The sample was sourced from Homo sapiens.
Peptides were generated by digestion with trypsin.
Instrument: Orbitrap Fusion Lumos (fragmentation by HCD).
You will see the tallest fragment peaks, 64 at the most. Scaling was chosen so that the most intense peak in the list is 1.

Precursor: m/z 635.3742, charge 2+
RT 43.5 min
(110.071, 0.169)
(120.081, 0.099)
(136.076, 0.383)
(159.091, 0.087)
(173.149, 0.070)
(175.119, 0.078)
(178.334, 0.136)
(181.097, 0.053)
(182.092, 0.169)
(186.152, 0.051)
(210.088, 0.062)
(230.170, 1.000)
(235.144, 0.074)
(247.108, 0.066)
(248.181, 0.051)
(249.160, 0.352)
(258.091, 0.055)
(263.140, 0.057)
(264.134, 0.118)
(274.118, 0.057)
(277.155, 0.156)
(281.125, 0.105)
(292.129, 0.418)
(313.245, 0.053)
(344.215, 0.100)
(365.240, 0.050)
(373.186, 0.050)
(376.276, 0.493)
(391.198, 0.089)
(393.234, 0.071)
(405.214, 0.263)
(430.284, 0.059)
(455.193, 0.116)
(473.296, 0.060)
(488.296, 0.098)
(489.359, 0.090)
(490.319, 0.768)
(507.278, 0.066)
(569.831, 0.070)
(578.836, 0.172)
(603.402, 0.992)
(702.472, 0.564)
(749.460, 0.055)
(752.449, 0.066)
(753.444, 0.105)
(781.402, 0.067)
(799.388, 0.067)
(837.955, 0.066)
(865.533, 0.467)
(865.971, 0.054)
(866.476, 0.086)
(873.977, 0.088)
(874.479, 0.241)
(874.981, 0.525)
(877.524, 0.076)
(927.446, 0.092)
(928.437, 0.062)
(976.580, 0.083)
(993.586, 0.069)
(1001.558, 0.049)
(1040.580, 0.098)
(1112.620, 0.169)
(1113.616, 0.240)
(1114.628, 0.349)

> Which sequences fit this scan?
1. IYQYVINK(tmt) (very strong, 99%)

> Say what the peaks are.
136.076 = Imm-Y; 230.170 = cleaved tag; 235.144 = int. YV-CO; 249.160 = a2; 263.140 = int. YV; 264.134 = int. YQ-CO; 277.155 = b2; 292.129 = int. YQ; 376.276 = y1; 391.198 = int. QYV; 405.214 = b3; 455.193 = int. YQY; 473.296 = y2-NH3; 490.319 = y2; 578.836 = y7²⁺; 603.402 = y3; 702.472 = y4; 865.533 = y5; 993.586 = y6

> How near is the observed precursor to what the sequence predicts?
The m/z calculates to 635.3739, so the error is +0.5 ppm.

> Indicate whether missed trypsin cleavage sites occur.
The peptide contains none.

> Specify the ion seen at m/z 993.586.
Peak at m/z 993.586, assigned y6: the last 6 residues (QYVINK), charge 1+.

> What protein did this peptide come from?
CTP synthase 1 (CTPS1, P17812), residues 93 to 100.